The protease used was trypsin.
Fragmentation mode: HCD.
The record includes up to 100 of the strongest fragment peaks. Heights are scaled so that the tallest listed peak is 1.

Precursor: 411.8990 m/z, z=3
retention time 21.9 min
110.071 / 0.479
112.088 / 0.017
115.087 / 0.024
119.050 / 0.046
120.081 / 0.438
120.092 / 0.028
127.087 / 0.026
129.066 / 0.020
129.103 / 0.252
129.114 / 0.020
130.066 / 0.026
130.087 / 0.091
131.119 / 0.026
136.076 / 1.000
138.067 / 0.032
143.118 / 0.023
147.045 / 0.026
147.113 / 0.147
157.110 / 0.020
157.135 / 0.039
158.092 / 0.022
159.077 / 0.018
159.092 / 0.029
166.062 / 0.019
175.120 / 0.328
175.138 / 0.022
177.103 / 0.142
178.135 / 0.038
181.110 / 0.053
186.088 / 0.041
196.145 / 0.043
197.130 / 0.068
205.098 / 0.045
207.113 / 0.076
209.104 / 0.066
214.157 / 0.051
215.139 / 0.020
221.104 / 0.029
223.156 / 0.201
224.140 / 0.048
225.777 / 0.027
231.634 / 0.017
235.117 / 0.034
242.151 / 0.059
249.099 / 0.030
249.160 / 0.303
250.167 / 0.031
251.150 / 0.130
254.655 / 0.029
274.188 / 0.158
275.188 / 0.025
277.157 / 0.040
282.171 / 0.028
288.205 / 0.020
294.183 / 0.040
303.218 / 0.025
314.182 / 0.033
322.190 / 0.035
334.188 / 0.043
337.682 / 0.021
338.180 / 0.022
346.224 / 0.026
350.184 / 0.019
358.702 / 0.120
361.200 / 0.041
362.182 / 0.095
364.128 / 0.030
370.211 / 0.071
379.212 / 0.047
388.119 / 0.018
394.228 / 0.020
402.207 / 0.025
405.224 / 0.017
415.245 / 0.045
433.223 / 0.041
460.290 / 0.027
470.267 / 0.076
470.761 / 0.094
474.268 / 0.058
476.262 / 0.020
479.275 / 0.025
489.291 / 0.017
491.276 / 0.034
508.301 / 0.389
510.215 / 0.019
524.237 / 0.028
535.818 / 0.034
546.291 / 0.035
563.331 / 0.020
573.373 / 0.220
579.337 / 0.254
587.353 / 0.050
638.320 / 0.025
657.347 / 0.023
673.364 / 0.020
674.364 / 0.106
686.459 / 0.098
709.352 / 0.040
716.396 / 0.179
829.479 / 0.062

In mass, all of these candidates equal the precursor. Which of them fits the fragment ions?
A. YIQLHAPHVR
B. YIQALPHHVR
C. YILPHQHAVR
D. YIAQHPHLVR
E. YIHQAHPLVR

Pick A, YIQLHAPHVR. The matched b and y ions number 12 for A, 7 for B, 5 for C, 5 for D and 5 for E.

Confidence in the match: 99%
Fragment matches:
136.076 immonium Y
110.071 immonium H
508.301 y4
175.120 y1
249.160 a2
579.337 y5
223.156 LH-CO internal
716.396 y6
274.188 y2
251.150 LH internal
358.702 y6++
470.761 y8-NH3++
209.104 HA internal
829.479 y7
242.151 IQ internal
181.110 HA-CO internal
214.157 IQ-CO internal
379.212 QLH internal
415.245 y7++
334.188 PHV internal
277.157 b2
322.190 LHA internal
535.818 y9++
491.276 y4-NH3
254.655 y4++
479.275 y8++
158.092 y1-NH3
129.114 immonium R
157.110 y1-H2O
350.184 y6-NH3++
405.224 APHV internal
112.088 immonium R-NH3